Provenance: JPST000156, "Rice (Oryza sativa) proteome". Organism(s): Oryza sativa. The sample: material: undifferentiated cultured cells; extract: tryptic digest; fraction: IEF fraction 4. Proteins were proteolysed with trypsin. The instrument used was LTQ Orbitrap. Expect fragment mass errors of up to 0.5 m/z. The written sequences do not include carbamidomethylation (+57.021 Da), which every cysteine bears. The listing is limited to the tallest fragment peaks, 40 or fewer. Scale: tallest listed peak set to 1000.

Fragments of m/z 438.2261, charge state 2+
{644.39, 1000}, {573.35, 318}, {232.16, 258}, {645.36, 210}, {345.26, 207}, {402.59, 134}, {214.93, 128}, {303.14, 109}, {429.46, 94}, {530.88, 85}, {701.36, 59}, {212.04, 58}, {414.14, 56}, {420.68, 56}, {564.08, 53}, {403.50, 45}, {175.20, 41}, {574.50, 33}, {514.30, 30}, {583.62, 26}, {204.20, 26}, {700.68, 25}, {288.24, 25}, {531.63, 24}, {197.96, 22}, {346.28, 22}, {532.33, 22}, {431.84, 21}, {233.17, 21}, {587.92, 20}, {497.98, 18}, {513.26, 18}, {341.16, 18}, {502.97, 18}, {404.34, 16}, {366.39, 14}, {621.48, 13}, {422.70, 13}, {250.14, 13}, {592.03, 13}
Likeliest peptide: ACAEVGIR
Confidence: 99%
Modified residues: only the fixed ones
Molecular formula: C35H62N12O12S
Theoretical neutral mass: 874.4331 Da
Mass error: +5.2 ppm
Share of listed intensity explained: 76%
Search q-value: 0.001
Residues whose order the peaks leave open: E4-V5
Explained peaks: 175.20: y(1), 204.20: a(2), 232.16: b(2), 288.24: y(2), 303.14: b(3), 345.26: y(3), 402.59: y(7)++, 414.14: b(4)-H2O, 429.46: parent-H2O++, 513.26: b(5)-H2O, 573.35: y(5), 574.50: y(5) M+1, 644.39: y(6), 645.36: y(6) M+1, 701.36: b(7)